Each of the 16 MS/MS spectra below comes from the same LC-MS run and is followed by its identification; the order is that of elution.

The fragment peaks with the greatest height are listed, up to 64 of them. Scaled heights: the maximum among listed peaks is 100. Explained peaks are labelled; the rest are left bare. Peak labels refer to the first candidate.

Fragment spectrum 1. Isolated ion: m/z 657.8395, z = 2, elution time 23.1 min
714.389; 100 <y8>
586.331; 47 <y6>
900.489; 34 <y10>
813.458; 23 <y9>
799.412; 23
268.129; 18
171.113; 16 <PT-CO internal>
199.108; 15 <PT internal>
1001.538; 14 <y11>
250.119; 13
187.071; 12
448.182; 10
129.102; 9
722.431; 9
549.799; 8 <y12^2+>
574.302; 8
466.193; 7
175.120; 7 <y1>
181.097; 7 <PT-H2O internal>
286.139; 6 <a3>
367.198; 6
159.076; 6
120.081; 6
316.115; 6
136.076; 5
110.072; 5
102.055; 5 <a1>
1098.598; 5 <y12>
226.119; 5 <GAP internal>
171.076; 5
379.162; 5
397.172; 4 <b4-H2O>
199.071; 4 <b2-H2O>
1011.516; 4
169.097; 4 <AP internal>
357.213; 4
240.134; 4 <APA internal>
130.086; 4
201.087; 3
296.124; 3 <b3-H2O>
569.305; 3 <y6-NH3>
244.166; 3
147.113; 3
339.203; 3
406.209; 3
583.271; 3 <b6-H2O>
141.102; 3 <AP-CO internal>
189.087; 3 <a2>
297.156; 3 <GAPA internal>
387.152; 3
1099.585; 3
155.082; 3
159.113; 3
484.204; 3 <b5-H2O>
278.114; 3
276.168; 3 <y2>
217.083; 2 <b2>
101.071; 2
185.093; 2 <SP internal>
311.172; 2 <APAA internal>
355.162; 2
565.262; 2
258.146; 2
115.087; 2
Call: ESPTSVGAPAAATR
Match probability: 99%
Molecular formula: C54H91N17O21; Intensity explained: 62%; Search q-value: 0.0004; Order not fixed by the main ion series: E1-S2, G7-A8, P9-A12

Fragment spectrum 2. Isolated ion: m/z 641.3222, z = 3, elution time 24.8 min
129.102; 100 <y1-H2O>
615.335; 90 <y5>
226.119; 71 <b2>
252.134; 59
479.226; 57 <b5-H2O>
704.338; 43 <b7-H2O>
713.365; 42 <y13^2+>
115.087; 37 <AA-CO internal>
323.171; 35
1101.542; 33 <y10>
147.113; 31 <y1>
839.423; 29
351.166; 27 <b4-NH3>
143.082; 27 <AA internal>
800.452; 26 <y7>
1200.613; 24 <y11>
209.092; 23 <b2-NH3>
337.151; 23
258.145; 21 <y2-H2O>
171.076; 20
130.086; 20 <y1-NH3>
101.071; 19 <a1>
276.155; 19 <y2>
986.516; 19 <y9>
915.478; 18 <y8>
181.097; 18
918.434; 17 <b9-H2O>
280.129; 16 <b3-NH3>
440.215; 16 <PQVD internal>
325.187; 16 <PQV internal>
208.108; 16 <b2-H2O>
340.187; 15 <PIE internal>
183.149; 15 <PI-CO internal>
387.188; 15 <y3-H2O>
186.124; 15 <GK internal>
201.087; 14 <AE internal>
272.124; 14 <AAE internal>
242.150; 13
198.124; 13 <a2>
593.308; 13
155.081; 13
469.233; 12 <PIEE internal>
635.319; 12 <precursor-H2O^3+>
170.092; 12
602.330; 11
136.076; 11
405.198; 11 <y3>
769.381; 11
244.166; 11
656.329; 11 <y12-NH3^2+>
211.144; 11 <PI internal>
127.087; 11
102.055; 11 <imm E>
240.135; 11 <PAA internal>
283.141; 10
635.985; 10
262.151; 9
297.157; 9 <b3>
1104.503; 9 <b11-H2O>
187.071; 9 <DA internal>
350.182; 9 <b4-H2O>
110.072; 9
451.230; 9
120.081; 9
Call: QPAAEPQVDADGKPIEEK
Match probability: 99%
Molecular formula: C82H132N22O31; Intensity explained: 75%; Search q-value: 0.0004; Order not fixed by the main ion series: Q1-P2, A4-E5, P6-Q7, G12-K13, P14-I15

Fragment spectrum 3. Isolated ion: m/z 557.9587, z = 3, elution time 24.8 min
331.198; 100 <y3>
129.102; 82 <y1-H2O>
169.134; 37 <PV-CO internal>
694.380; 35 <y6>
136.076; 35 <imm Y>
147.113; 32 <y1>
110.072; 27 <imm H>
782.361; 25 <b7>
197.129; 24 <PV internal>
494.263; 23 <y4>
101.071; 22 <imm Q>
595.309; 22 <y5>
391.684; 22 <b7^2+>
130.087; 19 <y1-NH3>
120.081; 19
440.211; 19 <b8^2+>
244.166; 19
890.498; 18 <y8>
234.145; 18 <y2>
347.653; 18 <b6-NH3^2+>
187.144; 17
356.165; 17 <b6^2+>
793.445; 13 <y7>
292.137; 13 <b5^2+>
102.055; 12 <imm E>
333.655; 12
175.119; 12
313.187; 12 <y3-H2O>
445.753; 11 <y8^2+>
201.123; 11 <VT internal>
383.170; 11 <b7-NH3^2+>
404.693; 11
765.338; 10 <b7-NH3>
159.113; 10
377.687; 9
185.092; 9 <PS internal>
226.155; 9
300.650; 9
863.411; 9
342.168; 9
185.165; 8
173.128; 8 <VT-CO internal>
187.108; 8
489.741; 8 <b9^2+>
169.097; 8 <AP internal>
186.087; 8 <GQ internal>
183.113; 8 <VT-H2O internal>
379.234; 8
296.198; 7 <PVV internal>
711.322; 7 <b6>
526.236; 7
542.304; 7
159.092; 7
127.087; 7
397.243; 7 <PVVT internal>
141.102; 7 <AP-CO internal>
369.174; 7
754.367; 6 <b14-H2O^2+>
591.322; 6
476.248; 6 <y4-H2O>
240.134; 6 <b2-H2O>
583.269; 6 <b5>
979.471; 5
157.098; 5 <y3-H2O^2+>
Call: KEMHGQAPVVTYPSK
Match probability: 99%
Molecular formula: C74H118N20O22S; Intensity explained: 79%; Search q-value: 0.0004; Order not fixed by the main ion series: K1-G5

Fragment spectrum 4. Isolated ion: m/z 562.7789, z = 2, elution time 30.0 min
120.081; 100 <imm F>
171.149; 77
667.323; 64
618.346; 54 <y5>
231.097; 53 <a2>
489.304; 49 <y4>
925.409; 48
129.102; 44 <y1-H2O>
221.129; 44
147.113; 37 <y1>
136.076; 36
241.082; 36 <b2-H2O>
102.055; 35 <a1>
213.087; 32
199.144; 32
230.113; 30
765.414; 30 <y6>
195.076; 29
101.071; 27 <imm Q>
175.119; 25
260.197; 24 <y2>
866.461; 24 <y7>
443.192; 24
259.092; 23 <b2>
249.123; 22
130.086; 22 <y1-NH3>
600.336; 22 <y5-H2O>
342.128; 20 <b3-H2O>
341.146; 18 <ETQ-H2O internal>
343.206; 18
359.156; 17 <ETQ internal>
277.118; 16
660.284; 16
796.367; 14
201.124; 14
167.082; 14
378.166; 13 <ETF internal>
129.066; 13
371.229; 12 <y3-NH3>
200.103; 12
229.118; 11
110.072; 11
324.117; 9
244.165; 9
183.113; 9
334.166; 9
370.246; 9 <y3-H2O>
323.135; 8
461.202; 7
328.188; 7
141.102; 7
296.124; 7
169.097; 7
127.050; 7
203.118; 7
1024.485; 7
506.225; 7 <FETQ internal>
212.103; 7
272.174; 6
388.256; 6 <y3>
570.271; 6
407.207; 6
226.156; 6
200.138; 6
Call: EETFETQIK
Match probability: 99%
Molecular formula: C49H77N11O19; Intensity explained: 48%; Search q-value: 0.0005; Order not fixed by the main ion series: none

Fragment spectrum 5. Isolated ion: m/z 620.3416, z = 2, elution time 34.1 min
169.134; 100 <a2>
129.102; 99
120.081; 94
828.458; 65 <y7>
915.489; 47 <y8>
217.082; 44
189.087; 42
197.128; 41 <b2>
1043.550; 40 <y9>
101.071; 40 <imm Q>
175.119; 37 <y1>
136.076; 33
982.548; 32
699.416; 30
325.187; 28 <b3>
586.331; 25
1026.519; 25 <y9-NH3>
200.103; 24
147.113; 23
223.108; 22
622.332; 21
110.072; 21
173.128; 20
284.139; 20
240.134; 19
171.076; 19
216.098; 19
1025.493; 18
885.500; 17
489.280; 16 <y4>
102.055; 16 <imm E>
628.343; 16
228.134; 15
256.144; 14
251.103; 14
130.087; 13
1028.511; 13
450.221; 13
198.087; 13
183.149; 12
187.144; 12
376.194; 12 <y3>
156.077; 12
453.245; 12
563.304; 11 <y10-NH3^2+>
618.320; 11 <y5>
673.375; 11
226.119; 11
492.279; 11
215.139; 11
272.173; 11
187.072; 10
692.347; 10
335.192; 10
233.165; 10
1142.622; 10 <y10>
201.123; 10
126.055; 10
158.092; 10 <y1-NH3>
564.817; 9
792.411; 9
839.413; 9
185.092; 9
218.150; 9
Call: PVQSPIEISNR
Match probability: 99%
Molecular formula: C53H90N16O18; Intensity explained: 35%; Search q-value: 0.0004; Order not fixed by the main ion series: P5-I6, S9-N10

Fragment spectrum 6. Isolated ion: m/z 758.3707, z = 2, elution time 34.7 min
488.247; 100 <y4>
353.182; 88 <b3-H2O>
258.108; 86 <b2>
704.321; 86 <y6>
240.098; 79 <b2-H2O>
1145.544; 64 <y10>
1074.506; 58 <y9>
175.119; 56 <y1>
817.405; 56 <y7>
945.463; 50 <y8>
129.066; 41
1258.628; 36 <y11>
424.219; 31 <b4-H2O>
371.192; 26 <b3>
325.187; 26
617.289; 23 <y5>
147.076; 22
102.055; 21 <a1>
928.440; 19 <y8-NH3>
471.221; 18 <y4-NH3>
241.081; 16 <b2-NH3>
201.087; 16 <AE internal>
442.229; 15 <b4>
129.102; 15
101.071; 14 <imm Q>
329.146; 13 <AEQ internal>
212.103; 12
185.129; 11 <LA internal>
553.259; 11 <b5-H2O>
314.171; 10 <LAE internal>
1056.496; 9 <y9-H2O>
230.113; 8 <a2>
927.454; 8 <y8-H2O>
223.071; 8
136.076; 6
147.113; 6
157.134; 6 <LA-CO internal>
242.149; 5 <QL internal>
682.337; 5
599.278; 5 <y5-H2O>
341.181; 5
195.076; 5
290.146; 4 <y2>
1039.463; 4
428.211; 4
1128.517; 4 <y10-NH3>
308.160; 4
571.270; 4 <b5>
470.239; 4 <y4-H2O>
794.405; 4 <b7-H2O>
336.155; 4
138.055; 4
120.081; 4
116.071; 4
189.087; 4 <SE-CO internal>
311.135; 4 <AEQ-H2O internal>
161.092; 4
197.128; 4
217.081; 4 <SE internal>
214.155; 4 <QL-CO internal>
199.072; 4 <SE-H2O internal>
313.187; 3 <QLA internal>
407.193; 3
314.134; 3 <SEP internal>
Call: EQLAEQLSEPTDR
Match probability: 99%
Molecular formula: C62H102N18O26; Intensity explained: 85%; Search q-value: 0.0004; Order not fixed by the main ion series: E1-Q2, P10-T11

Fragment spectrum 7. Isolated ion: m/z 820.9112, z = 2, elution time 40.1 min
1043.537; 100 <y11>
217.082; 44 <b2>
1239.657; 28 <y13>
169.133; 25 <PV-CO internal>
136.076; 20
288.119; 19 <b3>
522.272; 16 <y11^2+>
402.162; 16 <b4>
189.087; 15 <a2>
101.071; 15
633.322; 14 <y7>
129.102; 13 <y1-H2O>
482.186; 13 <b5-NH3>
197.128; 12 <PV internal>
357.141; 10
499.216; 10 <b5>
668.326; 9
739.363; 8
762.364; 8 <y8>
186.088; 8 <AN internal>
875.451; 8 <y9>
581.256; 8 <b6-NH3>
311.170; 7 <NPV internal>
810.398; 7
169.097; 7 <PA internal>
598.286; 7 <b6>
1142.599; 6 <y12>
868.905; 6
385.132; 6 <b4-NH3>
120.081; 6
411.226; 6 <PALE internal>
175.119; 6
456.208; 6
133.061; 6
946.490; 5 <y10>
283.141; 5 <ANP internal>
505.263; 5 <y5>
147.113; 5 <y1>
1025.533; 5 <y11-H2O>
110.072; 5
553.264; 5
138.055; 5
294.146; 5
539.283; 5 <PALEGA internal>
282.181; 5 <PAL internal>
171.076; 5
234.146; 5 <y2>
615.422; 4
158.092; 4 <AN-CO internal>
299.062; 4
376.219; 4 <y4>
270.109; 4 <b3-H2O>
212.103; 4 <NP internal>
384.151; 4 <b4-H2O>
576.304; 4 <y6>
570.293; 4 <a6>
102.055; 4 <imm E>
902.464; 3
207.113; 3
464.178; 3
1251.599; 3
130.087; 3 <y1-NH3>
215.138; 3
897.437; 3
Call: SEANPVPALEGAEAASK
Match probability: 99%
Molecular formula: C69H113N19O27; Intensity explained: 76%; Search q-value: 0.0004; Order not fixed by the main ion series: S1-E2

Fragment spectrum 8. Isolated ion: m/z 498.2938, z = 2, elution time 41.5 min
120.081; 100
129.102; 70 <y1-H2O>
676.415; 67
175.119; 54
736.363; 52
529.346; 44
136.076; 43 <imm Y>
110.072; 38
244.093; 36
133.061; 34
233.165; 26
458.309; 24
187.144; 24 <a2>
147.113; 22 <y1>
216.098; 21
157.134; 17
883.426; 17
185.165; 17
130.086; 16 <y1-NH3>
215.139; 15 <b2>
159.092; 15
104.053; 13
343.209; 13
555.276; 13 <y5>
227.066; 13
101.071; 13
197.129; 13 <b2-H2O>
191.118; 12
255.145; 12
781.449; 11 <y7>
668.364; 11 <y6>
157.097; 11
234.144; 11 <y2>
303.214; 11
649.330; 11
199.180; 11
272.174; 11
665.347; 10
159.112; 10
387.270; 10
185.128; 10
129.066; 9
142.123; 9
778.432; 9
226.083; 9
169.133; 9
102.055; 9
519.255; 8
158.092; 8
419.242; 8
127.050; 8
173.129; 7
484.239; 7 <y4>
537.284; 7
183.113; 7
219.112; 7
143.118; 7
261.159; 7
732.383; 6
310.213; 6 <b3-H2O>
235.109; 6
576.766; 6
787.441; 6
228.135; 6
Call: LTLLASYSK
Match probability: 99%
Molecular formula: C46H78N10O14; Intensity explained: 23%; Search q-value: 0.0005; Order not fixed by the main ion series: L1-T2, S6-Y7

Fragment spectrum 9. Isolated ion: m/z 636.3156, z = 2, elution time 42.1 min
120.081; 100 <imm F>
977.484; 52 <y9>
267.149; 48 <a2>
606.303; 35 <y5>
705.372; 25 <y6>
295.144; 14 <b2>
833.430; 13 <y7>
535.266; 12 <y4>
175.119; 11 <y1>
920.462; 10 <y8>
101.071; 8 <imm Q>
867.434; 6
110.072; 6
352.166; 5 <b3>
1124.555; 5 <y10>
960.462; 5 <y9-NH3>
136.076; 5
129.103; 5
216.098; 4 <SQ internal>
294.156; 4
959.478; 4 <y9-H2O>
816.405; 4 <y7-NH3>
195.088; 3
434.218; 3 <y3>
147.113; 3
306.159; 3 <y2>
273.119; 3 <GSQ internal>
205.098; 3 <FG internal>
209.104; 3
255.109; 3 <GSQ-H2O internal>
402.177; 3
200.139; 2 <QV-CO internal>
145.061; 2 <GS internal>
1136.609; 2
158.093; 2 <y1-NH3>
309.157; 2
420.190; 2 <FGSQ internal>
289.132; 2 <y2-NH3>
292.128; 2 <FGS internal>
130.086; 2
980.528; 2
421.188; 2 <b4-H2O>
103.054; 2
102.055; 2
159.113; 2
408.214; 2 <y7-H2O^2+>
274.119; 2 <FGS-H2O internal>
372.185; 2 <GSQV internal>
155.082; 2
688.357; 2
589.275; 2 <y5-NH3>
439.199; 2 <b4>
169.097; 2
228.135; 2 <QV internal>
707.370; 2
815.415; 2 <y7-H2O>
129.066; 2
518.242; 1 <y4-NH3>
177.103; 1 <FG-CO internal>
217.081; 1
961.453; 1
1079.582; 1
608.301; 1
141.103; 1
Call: FFGSQVATQMR
Match probability: 99%
Molecular formula: C56H86N16O16S; Intensity explained: 86%; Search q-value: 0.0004; Order not fixed by the main ion series: none

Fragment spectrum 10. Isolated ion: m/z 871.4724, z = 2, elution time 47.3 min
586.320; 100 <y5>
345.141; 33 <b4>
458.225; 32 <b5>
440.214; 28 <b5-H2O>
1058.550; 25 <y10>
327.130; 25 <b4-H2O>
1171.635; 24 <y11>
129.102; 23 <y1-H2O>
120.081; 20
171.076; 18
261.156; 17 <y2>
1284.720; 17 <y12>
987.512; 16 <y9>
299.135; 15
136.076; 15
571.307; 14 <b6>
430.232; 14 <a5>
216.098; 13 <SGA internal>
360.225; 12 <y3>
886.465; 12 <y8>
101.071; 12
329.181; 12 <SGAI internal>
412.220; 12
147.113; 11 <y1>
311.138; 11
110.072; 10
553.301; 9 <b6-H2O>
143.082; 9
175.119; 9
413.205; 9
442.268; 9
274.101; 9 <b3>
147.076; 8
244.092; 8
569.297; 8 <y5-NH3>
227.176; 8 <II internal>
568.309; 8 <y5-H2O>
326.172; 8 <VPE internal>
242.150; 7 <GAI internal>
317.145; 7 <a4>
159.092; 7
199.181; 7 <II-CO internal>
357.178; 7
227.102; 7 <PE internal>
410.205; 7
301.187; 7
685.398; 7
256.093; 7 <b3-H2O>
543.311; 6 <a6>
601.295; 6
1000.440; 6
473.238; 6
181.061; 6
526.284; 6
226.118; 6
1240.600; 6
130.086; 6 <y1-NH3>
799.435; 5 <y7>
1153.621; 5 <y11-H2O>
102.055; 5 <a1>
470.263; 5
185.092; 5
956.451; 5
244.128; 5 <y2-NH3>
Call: ESGAIIIATSNVPEVNK
Match probability: 99%
Molecular formula: C75H128N20O27; Intensity explained: 68%; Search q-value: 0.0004; Order not fixed by the main ion series: E1-G3, N11-V12, P13-E14

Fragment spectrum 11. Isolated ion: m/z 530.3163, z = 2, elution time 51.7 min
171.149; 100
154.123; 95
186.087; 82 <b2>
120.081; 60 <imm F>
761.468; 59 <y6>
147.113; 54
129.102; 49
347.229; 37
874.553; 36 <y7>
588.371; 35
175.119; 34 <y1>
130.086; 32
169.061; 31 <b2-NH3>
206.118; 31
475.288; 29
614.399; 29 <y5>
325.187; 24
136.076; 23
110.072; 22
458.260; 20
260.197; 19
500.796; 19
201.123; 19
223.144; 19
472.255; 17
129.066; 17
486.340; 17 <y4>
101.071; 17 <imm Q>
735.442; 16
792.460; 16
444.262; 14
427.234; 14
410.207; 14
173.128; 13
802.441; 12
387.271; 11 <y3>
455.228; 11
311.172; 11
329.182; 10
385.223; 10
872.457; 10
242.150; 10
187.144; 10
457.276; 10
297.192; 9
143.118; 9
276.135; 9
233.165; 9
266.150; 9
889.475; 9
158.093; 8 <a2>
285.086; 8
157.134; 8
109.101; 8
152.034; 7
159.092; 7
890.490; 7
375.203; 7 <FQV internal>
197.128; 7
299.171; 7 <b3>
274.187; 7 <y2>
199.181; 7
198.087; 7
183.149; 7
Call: GQIFQVLVR
Match probability: 90%
Molecular formula: C49H82N14O12; Intensity explained: 30%; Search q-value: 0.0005; Order not fixed by the main ion series: G1-Q2

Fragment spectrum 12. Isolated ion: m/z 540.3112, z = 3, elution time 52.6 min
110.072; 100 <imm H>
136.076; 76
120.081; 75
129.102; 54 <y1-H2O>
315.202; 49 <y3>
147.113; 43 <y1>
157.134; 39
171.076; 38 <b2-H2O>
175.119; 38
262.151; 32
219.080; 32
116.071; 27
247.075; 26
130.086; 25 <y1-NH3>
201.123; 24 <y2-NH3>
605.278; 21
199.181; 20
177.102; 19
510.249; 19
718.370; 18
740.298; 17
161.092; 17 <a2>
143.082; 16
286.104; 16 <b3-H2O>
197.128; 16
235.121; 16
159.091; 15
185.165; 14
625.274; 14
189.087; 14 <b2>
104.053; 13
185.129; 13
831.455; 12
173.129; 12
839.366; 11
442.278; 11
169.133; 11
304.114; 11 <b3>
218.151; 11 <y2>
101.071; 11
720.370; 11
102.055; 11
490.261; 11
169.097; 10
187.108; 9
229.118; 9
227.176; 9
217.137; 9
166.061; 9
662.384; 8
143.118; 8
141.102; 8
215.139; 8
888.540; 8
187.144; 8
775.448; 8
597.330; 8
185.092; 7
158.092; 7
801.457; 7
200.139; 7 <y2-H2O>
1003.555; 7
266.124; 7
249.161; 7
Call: STDLGGPLHSLIIPAK
Match probability: 90%
Molecular formula: C73H123N19O22; Intensity explained: 33%; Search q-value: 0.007; Order not fixed by the main ion series: S1-T2, L4-I13

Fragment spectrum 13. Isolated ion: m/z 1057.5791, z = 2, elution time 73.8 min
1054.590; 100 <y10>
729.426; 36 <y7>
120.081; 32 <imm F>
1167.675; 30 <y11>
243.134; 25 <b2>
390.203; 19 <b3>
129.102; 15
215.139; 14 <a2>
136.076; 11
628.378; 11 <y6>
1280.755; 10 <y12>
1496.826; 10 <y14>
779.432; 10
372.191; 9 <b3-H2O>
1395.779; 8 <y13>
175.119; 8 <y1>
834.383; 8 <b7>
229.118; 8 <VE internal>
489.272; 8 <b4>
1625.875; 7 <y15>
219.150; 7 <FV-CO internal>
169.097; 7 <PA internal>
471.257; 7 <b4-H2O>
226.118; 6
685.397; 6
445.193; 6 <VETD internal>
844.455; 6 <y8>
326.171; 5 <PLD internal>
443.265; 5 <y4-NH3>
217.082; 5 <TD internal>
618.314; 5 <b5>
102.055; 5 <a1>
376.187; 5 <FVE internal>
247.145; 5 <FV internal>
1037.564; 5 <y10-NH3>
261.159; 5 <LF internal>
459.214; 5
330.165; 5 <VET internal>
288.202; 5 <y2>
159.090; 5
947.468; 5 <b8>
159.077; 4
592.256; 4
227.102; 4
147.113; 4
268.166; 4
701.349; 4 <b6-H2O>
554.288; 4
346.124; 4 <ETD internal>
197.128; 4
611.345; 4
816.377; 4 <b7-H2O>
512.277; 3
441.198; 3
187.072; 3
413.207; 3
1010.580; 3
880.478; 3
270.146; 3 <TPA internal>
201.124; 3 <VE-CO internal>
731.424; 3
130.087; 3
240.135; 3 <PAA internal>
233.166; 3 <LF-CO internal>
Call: ELFVETDILPLDTPAATIR
Match probability: 99%
Molecular formula: C96H156N22O31; Intensity explained: 80%; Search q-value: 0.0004; Order not fixed by the main ion series: E1-L2, P10-L11, P14-T17

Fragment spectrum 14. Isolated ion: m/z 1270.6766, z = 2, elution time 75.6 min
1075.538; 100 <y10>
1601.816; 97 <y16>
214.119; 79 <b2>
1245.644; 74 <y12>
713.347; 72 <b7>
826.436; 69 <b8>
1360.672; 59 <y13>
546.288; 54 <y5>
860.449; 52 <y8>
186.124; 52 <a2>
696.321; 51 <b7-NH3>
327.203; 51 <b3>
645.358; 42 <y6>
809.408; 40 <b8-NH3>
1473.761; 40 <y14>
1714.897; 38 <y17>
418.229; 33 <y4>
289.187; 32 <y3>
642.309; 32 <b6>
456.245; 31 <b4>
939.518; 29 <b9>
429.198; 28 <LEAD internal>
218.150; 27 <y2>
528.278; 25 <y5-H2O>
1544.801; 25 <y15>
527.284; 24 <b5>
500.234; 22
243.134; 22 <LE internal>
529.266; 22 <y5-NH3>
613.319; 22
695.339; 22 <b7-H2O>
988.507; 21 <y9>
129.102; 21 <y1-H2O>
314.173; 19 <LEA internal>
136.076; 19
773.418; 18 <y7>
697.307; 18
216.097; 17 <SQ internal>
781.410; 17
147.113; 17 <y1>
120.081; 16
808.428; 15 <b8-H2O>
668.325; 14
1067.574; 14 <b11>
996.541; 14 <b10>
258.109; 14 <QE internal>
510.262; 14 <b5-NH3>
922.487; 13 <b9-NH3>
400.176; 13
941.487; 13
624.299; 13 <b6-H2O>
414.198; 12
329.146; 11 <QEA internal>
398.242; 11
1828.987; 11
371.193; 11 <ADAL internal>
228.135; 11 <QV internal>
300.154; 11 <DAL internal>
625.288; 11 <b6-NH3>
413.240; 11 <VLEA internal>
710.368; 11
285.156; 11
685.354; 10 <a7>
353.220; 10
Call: NVLEADALLGAIDGISQSQVQEAAK
Match probability: 90%
Molecular formula: C108H182N30O40; Intensity explained: 88%; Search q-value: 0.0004; Order not fixed by the main ion series: N1-V2, G14-I15

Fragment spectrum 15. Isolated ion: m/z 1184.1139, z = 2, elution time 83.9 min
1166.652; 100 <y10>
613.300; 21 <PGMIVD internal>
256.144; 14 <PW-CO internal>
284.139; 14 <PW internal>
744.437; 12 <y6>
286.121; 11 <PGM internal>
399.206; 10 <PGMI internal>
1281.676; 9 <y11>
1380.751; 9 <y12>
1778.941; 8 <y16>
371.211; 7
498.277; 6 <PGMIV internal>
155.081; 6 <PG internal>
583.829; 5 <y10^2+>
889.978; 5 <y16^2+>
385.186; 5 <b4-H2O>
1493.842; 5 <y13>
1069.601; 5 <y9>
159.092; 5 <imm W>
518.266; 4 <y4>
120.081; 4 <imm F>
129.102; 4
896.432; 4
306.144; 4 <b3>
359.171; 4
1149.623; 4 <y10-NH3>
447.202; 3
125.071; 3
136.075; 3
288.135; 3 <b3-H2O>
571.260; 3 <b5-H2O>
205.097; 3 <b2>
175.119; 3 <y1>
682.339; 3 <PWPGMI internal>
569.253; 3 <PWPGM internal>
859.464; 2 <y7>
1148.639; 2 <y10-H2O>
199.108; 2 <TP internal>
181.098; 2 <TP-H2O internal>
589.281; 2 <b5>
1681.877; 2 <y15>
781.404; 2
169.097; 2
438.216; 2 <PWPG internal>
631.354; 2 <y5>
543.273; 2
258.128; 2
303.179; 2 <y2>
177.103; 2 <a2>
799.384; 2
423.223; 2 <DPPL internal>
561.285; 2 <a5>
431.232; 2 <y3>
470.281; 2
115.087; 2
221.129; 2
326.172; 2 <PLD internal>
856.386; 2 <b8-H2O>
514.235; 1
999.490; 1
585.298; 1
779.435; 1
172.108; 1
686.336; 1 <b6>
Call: GFTPWPGMIVDPPLDLLSQQR
Match probability: 99%
Molecular formula: C109H167N27O30S; Intensity explained: 86%; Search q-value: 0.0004; Order not fixed by the main ion series: G1-F2, P4-W5, G7-M8, P13-L14

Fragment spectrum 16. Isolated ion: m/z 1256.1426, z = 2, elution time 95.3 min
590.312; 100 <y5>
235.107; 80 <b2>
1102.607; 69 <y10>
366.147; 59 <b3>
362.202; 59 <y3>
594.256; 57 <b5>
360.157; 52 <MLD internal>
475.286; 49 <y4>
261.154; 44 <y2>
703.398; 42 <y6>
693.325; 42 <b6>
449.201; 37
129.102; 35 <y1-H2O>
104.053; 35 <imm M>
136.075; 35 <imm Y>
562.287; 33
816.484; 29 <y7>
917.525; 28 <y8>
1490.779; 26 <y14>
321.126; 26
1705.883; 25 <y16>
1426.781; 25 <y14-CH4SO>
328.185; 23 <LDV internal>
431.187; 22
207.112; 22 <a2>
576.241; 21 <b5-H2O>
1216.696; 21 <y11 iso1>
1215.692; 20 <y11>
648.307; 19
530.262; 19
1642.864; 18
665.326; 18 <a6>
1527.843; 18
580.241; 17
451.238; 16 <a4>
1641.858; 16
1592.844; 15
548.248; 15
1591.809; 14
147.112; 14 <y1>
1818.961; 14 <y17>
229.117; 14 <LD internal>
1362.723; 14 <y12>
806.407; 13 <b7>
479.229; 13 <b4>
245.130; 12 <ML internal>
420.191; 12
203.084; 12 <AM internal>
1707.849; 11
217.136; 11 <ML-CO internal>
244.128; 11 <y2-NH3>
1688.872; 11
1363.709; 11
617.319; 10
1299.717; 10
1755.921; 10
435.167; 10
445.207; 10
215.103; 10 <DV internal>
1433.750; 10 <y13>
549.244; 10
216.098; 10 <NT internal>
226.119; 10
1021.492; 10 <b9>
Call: YAMLDVLNTGAM(ox)IGQTLIDLTNK
Match probability: 99%
Molecular formula: C109H183N27O36S2; Intensity explained: 76%; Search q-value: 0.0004; Order not fixed by the main ion series: Y1-A2, N8-T9, G14-Q15

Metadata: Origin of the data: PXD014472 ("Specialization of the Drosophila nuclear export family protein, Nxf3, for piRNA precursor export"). Biological source: Drosophila melanogaster. Sample conditions: strain: w1118; material: ovary; genotype: wild type (control); time: 3-5 days old; treatment: Nxf3 immunoprecipitation; extract: anti-Nxf3 immunoprecipitate, on-bead trypsin digest. Peptides were produced with trypsin as the protease. How were the spectra acquired? On Q Exactive HF, using HCD.